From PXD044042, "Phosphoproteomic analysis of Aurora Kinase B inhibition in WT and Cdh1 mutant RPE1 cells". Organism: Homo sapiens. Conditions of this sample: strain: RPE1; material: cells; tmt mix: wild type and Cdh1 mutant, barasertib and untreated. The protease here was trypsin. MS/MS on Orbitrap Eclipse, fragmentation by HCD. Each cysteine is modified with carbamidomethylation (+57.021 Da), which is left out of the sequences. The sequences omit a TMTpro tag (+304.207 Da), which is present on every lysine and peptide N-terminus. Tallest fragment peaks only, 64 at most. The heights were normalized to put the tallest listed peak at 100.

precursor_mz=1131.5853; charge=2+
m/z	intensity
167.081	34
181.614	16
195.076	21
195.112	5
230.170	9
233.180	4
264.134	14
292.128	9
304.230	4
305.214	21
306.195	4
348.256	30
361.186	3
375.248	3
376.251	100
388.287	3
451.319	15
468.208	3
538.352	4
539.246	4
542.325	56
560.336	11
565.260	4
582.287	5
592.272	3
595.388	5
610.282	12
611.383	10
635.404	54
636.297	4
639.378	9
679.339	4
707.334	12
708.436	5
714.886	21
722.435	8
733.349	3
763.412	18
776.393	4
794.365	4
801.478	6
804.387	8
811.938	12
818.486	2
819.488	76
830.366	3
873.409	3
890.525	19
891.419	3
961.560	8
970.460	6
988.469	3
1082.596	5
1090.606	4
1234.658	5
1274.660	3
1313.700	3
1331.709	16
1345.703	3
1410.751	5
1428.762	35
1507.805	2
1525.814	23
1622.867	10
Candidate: APS[Phospho]PPPPGSEAAPSPSK (secure)
Chemical formula: C85[13C]14H159N20[15N]4O33P
Calculated mass: 2261.1590 Da
Error: -1.3 ppm
Bond coverage: 14 of 16
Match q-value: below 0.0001
From protein: Scavenger receptor class F member 2 (SCARF2, Q96GP6)
Location: 685-701
Organism: Homo sapiens
Measured neutral mass: 2261.156 Da
Peak assignments:
167.081	34	?
181.614	16	?
195.076	21	?
195.112	5	int. PP
230.170	9	?
233.180	4	?
264.134	14	?
292.128	9	?
304.230	4	?
305.214	21	whole tag
306.195	4	?
348.256	30	a1
361.186	3	?
375.248	3	?
376.251	100	b1
388.287	3	?
451.319	15	y1
468.208	3	int. PPGSE
538.352	4	y2
539.246	4	int. PPGSEA
542.325	56	b3-98
560.336	11	?
565.260	4	int. PPPGSE
582.287	5	?
592.272	3	?
595.388	5	?
610.282	12	?
611.383	10	?
635.404	54	y3
636.297	4	?
639.378	9	b4-98
679.339	4	?
707.334	12	?
708.436	5	?
714.886	21	y12^2
722.435	8	y4
733.349	3	?
763.412	18	y13^2
776.393	4	?
794.365	4	?
801.478	6	y5-18
804.387	8	?
811.938	12	y14^2
818.486	2	?
819.488	76	y5
830.366	3	?
873.409	3	?
890.525	19	y6
891.419	3	?
961.560	8	y7
970.460	6	?
988.469	3	?
1082.596	5	precursor-98^2
1090.606	4	y8
1234.658	5	y10
1274.660	3	b11-98
1313.700	3	y11-18
1331.709	16	y11
1345.703	3	b12-98
1410.751	5	y12-18
1428.762	35	y12
1507.805	2	y13-18
1525.814	23	y13
1622.867	10	y14